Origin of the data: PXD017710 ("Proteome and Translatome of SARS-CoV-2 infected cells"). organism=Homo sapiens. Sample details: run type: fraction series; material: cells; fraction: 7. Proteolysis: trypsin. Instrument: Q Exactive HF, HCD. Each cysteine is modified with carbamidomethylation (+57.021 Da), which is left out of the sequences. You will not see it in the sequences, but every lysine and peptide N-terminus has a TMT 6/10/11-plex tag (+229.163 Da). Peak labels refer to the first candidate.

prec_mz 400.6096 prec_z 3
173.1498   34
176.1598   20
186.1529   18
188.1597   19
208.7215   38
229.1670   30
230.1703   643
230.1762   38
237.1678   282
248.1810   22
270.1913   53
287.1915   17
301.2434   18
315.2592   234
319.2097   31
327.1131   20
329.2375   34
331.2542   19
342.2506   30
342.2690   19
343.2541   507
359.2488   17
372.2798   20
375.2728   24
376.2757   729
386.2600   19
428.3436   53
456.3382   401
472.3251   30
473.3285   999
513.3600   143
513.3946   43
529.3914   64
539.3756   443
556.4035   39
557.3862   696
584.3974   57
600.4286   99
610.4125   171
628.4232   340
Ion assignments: 230.1703 intact tag; 237.1678 y2(2+); 315.2592 a1; 343.2541 b1; 359.2488 y1-NH3; 376.2757 y1; 428.3436 a2; 456.3382 b2; 473.3285 y2; 529.3914 a3; 539.3756 b3-H2O; 557.3862 b3; 600.4286 a4; 610.4125 b4-H2O; 628.4232 b4
Sequences that fit: {"IITAVPK": "98%"}
Molecular formula: C51[13C]8H104N10[15N]2O13; Monoisotopic mass: 1198.8055 Da; Explained intensity: 87%; Bonds covered: 6 of 6; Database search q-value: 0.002; Neutral mass: 1198.807 Da; Residues the ladder does not order: none